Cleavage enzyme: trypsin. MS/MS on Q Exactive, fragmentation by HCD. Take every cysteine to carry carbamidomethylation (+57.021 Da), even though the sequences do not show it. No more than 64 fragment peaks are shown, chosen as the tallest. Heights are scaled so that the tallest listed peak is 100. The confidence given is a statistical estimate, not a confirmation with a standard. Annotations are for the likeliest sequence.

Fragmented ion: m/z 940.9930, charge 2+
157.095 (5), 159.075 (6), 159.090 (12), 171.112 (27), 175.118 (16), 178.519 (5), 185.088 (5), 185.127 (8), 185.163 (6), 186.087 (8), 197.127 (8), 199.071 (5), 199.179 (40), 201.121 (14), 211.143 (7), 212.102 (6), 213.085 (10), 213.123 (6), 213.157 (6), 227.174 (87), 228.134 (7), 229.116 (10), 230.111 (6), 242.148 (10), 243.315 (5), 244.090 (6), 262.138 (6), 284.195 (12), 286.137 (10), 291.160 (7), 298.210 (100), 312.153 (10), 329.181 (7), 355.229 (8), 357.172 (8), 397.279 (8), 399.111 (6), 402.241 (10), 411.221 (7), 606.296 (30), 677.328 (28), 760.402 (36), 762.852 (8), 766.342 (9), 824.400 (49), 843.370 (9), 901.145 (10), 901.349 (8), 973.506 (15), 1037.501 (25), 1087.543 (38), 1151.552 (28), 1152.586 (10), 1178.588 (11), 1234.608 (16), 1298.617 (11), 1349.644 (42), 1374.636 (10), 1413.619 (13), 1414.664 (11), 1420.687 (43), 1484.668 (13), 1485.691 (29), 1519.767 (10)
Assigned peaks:
- 175.12: y(1) +R
- 402.24: y(3) +NL
- 606.30: y(5) +GM[+15.9949]
- 677.33: y(6) +A
- 824.40: y(7) +F
- 1037.50: y(9) +NV
- 1151.55: y(10) +N
- 1298.62: y(11) +F
- 1413.62: y(12) +D
- 1484.67: y(13) +A
- 227.17: b(2) +LL
- 298.21: b(3) +A
- 397.28: b(4) +V
- 760.40: y(7)-CH4SO
- 973.51: y(9)-CH4SO
- 1349.64: y(12)-CH4SO
- 1420.69: y(13)-CH4SO
- 199.18: a(2)
- 171.11: internal AV
- 185.13: internal LA
- 228.13: internal NL
- 242.15: internal AVA
- 284.20: internal LAV
- 286.14: internal VAD
- 355.23: internal LAVA
- 357.17: internal AVAD
Candidate peptides: {"LLAVADFNNVFAGM[+15.9949]NLR": "90%"}
Modifications: oxidation on M14
Molecular formula: C84H133N23O24S
Calculated monoisotopic mass: 1879.9615 Da
Mass error: +5.3 ppm
Share of listed intensity explained: 66%
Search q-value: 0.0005
Observed mass: 1879.971 Da
Stretches of unproven order: N9-V10, G13-M14, N15-L16